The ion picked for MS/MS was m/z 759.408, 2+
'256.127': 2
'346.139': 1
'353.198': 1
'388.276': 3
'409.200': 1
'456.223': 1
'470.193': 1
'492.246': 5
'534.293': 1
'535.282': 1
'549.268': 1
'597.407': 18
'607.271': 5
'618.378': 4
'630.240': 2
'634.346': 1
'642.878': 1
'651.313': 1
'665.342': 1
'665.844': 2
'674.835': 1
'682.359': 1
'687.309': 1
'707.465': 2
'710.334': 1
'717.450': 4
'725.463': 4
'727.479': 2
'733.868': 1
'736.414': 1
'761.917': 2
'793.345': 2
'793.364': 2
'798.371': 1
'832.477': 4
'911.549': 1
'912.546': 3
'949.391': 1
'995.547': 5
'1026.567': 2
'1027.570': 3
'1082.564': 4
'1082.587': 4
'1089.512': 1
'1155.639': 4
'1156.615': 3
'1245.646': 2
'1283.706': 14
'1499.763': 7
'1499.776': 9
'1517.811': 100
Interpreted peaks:
| m/z | ion |
|---|---|
| 1517.811 | precursor+ |
| 597.407 | y5+ |
| 1283.706 | y10+ |
| 492.246 | b4+ |
| 607.271 | b5+ |
| 725.463 | y6+ |
| 1027.570 | y8+ isotope |
| 1026.567 | y8+ |
| 793.345 | b6+ |
| 911.549 | y7+ |
ID: FSKEDWQPILVR
Certainty: 0.90
Molecular formula: C71H108N18O19; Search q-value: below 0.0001; Organism: Flavobacterium johnsoniae

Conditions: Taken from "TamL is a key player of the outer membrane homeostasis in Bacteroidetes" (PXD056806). organism=Flavobacterium johnsoniae. Experimental condition: medium: CYE medium. Protease used: trypsin. Spectra from timsTOF Pro.